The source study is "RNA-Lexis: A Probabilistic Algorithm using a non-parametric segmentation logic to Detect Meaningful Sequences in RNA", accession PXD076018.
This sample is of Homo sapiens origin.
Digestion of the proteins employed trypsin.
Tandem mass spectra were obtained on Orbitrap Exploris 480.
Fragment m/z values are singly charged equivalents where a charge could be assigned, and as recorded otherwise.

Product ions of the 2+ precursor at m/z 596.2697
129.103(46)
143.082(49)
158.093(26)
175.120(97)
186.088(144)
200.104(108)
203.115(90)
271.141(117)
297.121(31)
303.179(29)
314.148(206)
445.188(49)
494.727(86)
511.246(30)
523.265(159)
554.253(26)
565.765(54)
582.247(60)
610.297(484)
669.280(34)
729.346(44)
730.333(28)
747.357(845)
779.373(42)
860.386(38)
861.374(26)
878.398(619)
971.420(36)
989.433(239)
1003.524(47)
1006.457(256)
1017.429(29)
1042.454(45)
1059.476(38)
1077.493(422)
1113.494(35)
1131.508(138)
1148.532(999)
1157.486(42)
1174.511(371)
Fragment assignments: 175.120: y1; 303.179: y2; 523.265: y4; 610.297: y5; 747.357: y6; 878.398: y7; 1006.457: y8; 1077.493: y9; 186.088: b2; 314.148: b3; 445.188: b4; 582.247: b5; 669.280: b6; 1017.429: b9; 729.346: y6-H2O; 730.333: y6-NH3; 860.386: y7-H2O; 861.374: y7-NH3; 989.433: y8-NH3; 494.727: y8-H2O(2+); 1059.476: y9-H2O; 297.121: b3-NH3; 158.093: a2; 554.253: a5; 200.104: internal AQ
Shortlist:
1. (+43.01)-AAQMHSGYQR, probability 85%
2. other, probability 15%
Calculated monoisotopic mass: 1190.5251 Da; Precursor error: -0.2 ppm; Bonds covered: 8 of 9; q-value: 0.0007; Organism: Homo sapiens; Order not shown by the fragments: G7-Y8